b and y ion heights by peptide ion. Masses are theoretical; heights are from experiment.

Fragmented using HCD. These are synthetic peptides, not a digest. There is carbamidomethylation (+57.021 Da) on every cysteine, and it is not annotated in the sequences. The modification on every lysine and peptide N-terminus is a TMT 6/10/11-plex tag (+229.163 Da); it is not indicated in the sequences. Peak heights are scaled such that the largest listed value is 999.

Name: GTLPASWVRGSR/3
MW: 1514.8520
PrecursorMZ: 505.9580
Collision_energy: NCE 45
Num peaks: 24
175.119 350 y1
238.140 10 y4^2
262.151 40 y2
287.192 120 b1
287.675 20 y5^2
319.172 200 y3
380.714 20 y6^2
388.239 719 b2
459.749 10 y8^2
501.323 999 b3
508.275 160 y9^2
564.817 40 y10^2
574.342 10 y5
598.376 40 b4
599.351 10 b9^2
615.341 10 y11^2
669.413 140 b5
671.377 20 b11^2
756.445 120 b6
760.421 20 y6
847.453 20 y7
918.490 30 y8
942.525 10 b7
1015.543 80 y9

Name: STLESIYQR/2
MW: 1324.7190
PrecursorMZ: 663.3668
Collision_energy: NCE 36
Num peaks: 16
175.119 490 y1
303.178 70 y2
317.202 160 b1
418.250 190 b2
466.241 90 y3
531.334 220 b3
579.325 50 y4
660.377 549 b4
666.357 400 y5
747.409 999 b5
795.400 140 y6
860.493 440 b6
908.484 140 y7
1009.531 210 y8
1023.556 170 b7
1151.615 140 b8

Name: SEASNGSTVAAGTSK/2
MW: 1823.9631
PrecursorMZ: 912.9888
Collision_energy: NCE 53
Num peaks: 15
317.202 629 b1
376.276 160 y1
446.245 999 b2
463.308 180 y2
517.282 360 b3
564.355 50 y3
604.314 190 b4
621.377 60 y4
690.370 80 y13^2
692.414 40 y5
718.357 210 b5
763.451 30 y6
775.378 180 b6
862.410 120 b7
963.458 60 b8

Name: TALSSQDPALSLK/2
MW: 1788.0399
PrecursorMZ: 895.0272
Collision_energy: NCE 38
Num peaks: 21
331.218 529 b1
376.276 809 y1
402.255 869 b2
489.360 330 y2
515.339 559 b3
576.392 549 y3
602.371 300 b4
689.476 130 y4
760.513 50 y5
817.462 140 b6
857.566 999 y6
932.489 749 b7
972.593 80 y7
1029.541 20 b8
1100.578 90 b9
1187.683 40 y9
1213.663 50 b10
1274.715 60 y10
1300.695 20 b11
1413.779 10 b12
1458.837 10 y12

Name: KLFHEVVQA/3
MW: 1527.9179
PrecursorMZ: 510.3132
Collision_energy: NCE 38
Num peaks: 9
218.114 40 y2
350.760 30 b2^2
424.294 210 b3^2
492.823 529 b4^2
557.345 999 b5^2
587.428 10 b1
606.879 330 b6^2
656.413 60 b7^2
847.581 20 b3

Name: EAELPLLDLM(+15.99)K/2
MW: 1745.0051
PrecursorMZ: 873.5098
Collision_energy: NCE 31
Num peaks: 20
359.213 220 b1
376.276 150 y1
430.250 150 b2
523.311 70 y2
537.825 30 y7^2
559.292 609 b3
636.395 310 y3
672.377 999 b4
751.422 100 y4
769.429 40 b5
882.513 160 b6
977.590 20 y6
995.597 120 b7
1074.643 549 y7
1110.624 410 b8
1187.727 120 y8
1223.708 60 b9
1316.770 40 y9
1370.744 30 b10
1387.807 90 y10

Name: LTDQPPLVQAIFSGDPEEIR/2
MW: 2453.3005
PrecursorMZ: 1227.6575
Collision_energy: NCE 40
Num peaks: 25
175.119 120 y1
288.203 150 y2
343.254 130 b1
417.246 70 y3
444.302 50 b2
559.329 569 b3
643.341 999 y5
687.387 230 b4
784.440 60 b5
815.389 10 y7
881.493 10 b6
884.467 10 y16^2
902.421 20 y8
994.577 50 b7
1049.490 30 y9
1093.646 40 b8
1162.574 20 y10
1221.704 20 b9
1233.611 30 y11
1292.741 20 b10
1361.670 30 y12
1460.738 20 y13
1670.875 40 y15
1767.928 60 y16
1895.986 20 y17

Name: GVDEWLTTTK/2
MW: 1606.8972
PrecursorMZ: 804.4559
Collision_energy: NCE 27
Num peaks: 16
287.192 133 b1
376.276 333 y1
386.260 200 b2
477.323 266 y2
501.287 999 b3
578.371 266 y3
630.330 466 b4
679.419 533 y4
792.503 333 y5
816.409 333 b5
929.493 333 b6
978.582 266 y6
1030.541 133 b7
1107.625 533 y7
1131.588 67 b8
1222.652 133 y8

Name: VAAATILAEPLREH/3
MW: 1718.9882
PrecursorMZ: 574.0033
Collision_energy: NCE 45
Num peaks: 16
156.077 370 y1
285.119 110 y2
326.182 160 y5^2
329.239 470 b1
400.276 519 b2
441.220 80 y3
471.313 859 b3
542.350 999 b4
554.305 90 y4
643.398 999 b5
651.357 559 y5
756.482 160 b6
780.400 80 y6
851.437 190 y7
869.566 20 b7
964.521 90 y8

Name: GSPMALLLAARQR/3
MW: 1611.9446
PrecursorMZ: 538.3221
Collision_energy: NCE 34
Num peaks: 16
175.119 666 y1
301.180 88 y5^2
303.178 140 y2
357.722 193 y6^2
374.224 350 b2
414.264 105 y7^2
530.316 193 y4
601.353 526 y5
602.317 403 b4
620.371 193 y11^2
655.894 350 b11^2
673.354 999 b5
714.437 210 y6
719.924 228 b12^2
786.438 841 b6
899.522 210 b7

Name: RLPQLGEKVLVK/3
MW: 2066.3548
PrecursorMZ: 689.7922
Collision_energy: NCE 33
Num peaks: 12
376.276 999 y1
386.271 666 b1
475.344 333 y2
522.881 666 y5^2
588.428 666 y3
687.497 333 y4
690.940 999 b8^2
740.474 999 b9^2
785.011 999 y10^2
797.016 666 b10^2
841.553 999 y11^2
846.550 333 b11^2

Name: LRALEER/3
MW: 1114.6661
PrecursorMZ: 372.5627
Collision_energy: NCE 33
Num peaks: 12
175.119 999 y1
250.181 260 b2^2
285.700 50 b3^2
304.162 480 y2
342.242 80 b4^2
343.254 130 b1
387.217 50 y6^2
406.763 370 b5^2
433.204 420 y3
471.285 280 b6^2
546.288 170 y4
617.325 170 y5

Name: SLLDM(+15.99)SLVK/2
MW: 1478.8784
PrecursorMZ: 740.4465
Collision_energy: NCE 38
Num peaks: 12
317.202 500 b1
376.276 729 y1
430.286 559 b2
475.344 330 y2
543.370 420 b3
588.428 280 y3
658.397 999 b4
675.460 160 y4
822.496 110 y5
937.523 60 y6
1005.549 70 b7
1104.617 80 b8

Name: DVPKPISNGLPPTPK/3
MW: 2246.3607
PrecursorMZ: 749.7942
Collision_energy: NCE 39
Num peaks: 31
237.168 70 y2^2
287.692 30 y3^2
336.218 50 y4^2
345.197 280 b1
376.276 130 y1
384.744 559 y5^2
444.266 210 b2
449.792 220 b4^2
473.328 999 y2
498.318 30 b5^2
554.860 150 b6^2
574.376 160 y3
598.376 70 b7^2
655.398 240 b8^2
671.429 330 y4
675.403 20 y11^2
683.908 819 b9^2
740.450 410 b10^2
768.482 799 y5
788.977 20 b11^2
881.566 20 y6
898.576 90 b4
902.558 30 y13^2
938.587 20 y7
952.093 10 y14^2
1108.713 30 b6
1139.662 20 y9
1309.788 20 b8
1349.799 10 y11
1366.809 50 b9
1479.894 40 b10